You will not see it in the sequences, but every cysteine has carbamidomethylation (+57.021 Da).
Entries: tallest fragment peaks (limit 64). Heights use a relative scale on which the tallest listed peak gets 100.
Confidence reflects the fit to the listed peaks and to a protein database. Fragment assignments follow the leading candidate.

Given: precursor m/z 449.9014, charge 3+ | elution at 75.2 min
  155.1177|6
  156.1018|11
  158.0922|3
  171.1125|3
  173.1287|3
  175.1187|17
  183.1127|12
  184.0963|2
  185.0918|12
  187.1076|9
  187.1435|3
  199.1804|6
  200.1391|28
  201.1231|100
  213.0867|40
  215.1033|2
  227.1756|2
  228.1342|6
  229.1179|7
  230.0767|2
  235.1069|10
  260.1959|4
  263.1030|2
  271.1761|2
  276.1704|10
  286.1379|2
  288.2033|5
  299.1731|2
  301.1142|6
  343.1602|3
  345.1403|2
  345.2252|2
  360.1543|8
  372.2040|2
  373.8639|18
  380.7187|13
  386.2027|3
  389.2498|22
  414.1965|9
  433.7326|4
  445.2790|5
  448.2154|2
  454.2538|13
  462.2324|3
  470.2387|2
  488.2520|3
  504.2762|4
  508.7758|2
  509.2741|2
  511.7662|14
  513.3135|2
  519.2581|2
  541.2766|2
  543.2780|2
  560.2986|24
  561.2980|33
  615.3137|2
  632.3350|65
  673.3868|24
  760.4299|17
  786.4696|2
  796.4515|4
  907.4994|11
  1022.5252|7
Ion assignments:
y1: 175.1187
y2: 288.2033
y3: 389.2498
y4: 504.2762
y5: 561.2980
y6: 632.3350
y7: 760.4299
y7++: 380.7187
y8: 907.4994
y8++: 454.2538
y9: 1022.5252
y9++: 511.7662
y10+++: 373.8639
b2: 229.1179
y1-NH3: 158.0922
y2-NH3: 271.1761
y6-NH3: 615.3137
y7-NH3++: 372.2040
b8-NH3++: 414.1965
a2: 201.1231
int. PD-CO: 185.0918
int. KA: 200.1391
int. PD: 213.0867
int. DF-CO: 235.1069
int. DF: 263.1030
int. FK: 276.1704
int. AGDT: 345.1403
int. PDF: 360.1543
int. DFKA: 462.2324
int. PDFK: 488.2520
Peptide: DIPDFKAGDTIR
Estimated confidence: very strong
PTMs: none
Formula: C59H94N16O20
Calculated mass: 1346.6830 Da
Explained intensity: 74%
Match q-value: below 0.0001
Protein match: Large ribosomal subunit protein bL19 (rplS, Q5LNE8)
Location: 18-29
Measured neutral mass: 1346.682 Da
Stretches of unproven order: D1-I2

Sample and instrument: Species in the dataset: Alteromonas macleodii and Ruegeria pomeroyi DSS-3. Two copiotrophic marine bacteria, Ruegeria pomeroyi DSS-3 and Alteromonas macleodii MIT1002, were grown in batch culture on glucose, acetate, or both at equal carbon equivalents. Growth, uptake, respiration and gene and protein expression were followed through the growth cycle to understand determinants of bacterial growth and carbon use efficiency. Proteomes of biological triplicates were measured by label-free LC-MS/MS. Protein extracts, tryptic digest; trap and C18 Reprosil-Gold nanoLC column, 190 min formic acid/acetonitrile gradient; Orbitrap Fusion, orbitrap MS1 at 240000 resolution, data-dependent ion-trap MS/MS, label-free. Sample details: strain: DSS-3; material: cells; medium: acetate. Peptides were generated by digestion with trypsin. The instrument in this experiment was Orbitrap Fusion.